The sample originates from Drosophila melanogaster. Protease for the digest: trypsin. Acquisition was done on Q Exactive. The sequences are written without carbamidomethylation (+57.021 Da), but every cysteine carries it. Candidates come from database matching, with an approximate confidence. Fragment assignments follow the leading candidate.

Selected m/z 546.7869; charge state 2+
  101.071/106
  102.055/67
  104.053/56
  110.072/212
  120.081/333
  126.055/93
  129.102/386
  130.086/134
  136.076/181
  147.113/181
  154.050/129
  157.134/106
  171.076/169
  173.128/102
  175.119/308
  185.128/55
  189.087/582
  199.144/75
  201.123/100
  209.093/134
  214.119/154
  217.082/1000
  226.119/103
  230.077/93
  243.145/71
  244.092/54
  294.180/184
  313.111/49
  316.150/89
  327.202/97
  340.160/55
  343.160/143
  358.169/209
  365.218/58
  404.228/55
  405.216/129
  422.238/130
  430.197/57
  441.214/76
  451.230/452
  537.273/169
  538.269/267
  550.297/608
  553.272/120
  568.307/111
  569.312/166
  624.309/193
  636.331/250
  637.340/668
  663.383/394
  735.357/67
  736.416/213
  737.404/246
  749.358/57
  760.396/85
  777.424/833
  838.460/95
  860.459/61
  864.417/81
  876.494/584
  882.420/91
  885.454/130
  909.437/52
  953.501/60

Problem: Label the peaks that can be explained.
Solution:
m/z 175.119: y1+
m/z 451.230: y3+
m/z 550.297: y4+
m/z 663.383: y5+
m/z 777.424: y6+
m/z 876.494: y7+
m/z 217.082: b2+
m/z 316.150: b3+
m/z 430.197: b4+
m/z 760.396: y6-NH3+
m/z 189.087: a2+
m/z 538.269: precursor-NH3++
m/z 214.119: int(VN)
m/z 327.202: int(VNL)
m/z 343.160: int(EVN)
m/z 102.055: imm E
m/z 120.081: imm F

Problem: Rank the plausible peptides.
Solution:
- SEVNLVFER 99%

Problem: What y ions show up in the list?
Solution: y1, y3, y4, y5, y6 and y7.

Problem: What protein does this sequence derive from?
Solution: AT27333p (CG14651, Q1LZ49), residues 323 to 331 (other genes whose proteins hold it: 1).